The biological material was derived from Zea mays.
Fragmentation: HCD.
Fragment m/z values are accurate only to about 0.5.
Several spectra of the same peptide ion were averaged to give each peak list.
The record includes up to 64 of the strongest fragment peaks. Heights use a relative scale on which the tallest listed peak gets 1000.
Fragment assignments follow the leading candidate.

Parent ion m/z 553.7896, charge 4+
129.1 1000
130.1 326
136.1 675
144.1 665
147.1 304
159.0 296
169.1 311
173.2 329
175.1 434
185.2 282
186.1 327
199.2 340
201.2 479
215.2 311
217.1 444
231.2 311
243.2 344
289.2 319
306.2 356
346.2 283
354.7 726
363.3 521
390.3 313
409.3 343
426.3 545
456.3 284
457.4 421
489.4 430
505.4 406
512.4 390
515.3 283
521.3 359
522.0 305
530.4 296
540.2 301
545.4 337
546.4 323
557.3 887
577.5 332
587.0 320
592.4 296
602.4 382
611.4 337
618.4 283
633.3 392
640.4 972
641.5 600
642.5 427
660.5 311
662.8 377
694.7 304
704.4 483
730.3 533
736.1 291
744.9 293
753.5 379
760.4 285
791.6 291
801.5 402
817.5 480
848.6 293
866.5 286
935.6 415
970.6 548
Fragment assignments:
175.1 y1
289.2 y2
363.3 b6(2+)
426.3 y3
456.3 b4-18 or b8(2+)
521.3 b9(2+)
530.4 y8(2+)
557.3 y4
577.5 b10(2+)
587.0 y9(2+)
611.4 b5
704.4 y5
801.5 y13(2+)
817.5 y6
Peptide call: KFVVHNVSELELLM(+15.99)MHNR (confidence 95%)
PTMs: oxidation on M14
Formula: C97H158N28O27S2
Calculated mass: 2211.1293 Da